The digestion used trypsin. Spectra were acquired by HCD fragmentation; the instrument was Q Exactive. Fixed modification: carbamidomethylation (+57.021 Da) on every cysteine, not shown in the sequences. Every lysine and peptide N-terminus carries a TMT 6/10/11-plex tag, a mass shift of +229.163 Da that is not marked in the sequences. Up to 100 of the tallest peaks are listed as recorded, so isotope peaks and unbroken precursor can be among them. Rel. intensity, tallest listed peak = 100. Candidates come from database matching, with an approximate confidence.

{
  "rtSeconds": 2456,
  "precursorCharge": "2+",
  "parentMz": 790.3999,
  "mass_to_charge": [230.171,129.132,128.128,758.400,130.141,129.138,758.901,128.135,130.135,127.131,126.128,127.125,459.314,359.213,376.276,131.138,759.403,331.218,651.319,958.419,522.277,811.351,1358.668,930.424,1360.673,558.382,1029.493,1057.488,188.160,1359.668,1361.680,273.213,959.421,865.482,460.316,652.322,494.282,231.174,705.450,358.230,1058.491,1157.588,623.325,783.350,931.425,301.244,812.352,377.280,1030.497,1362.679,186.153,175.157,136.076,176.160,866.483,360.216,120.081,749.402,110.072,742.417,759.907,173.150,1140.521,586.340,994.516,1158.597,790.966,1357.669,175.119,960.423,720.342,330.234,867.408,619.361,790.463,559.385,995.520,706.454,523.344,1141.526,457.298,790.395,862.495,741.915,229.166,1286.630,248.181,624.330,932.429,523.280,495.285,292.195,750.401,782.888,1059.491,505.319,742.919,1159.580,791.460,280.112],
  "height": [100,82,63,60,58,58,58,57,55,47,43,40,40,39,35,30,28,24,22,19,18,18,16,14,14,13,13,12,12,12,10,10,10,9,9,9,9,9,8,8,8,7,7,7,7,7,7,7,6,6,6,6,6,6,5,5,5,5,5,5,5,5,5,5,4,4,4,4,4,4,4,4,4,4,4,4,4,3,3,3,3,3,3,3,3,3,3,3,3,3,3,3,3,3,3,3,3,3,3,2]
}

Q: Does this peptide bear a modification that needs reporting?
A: Yes, record oxidation on M7.

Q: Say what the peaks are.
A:
- cleaved tag, 230.17
- reporter ion, 129.13
- reporter ion, 128.13
- precursor-CH4SO(2+), 758.40
- reporter ion, 130.14
- reporter ion, 129.14
- precursor-CH4SO(2+) isotope, 758.90
- reporter ion, 128.14
- reporter ion, 130.14
- reporter ion, 127.13
- reporter ion, 126.13
- reporter ion, 127.13
- y2-CH4SO, 459.31
- b1, 359.21
- y1, 376.28
- reporter ion, 131.14
- precursor-CH4SO(2+) 2nd isotope, 759.40
- a1, 331.22
- b3, 651.32
- b5, 958.42
- b2, 522.28
- b4, 811.35
- a5, 930.42
- y3-CH4SO, 558.38
- a6, 1029.49
- b6, 1057.49
- b5 isotope, 959.42
- y5-CH4SO, 865.48
- y2-CH4SO isotope, 460.32
- b3 isotope, 652.32
- a2, 494.28
- cleaved tag isotope, 231.17
- y4-CH4SO, 705.45
- b6 isotope, 1058.49
- y7-CH4SO, 1157.59
- a3, 623.33
- a4, 783.35
- a5 isotope, 931.43
- b4 isotope, 812.35
- y1 isotope, 377.28
- a6 isotope, 1030.50
- immonium Y, 136.08
- y5-CH4SO isotope, 866.48
- b1 isotope, 360.22
- immonium F, 120.08
- precursor-CH4SO(2+) 3rd isotope, 759.91
- b7-CH4SO, 1140.52
- y7-CH4SO isotope, 1158.60
- b5 2nd isotope, 960.42
- y3-CH4SO isotope, 559.39
- y4-CH4SO isotope, 706.45
- b7-CH4SO isotope, 1141.53
- precursor(2+), 790.40
- a3 isotope, 624.33
- a5 2nd isotope, 932.43
- b2 isotope, 523.28
- a2 isotope, 495.29
- b6 2nd isotope, 1059.49

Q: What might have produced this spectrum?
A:
  EYECFVM(ox)K: 0.99

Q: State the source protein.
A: Beta-taxilin (Txlnb, Q8VBT1), residues 432 to 439.